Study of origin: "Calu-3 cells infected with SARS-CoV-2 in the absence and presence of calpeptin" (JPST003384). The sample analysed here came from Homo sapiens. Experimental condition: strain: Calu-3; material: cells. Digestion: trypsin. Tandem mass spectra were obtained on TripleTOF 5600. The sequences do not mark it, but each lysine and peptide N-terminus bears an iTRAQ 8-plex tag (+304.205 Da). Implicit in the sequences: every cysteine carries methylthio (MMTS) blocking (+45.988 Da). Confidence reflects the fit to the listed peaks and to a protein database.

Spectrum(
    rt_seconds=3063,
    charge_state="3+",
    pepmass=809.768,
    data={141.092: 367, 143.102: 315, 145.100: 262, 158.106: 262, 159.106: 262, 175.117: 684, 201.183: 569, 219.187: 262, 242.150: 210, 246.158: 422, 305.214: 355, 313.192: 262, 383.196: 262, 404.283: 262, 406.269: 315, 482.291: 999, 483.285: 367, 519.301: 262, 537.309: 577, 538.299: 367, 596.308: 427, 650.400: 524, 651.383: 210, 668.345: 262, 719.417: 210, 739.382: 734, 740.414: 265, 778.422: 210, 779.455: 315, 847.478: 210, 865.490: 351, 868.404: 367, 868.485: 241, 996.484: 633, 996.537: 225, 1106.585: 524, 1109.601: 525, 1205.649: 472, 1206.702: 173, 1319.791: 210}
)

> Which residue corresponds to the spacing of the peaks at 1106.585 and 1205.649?
Peak-to-peak difference 99.064; matches valine (V), residue mass 99.068.

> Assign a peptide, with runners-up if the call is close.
{"TMIQSPSGVILQEAADVHAR": "99%"}

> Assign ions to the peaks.
175.117 [y_1] | 246.158 [y_2] | 305.214 [cleaved tag] | 482.291 [y_4] | 537.309 [b_2] | 668.345 [y_6] | 739.382 [y_7] | 847.478 [b_5-H2O] | 865.490 [b_5] | 996.484 [y_9] | 1106.585 [b_8] | 1205.649 [b_9]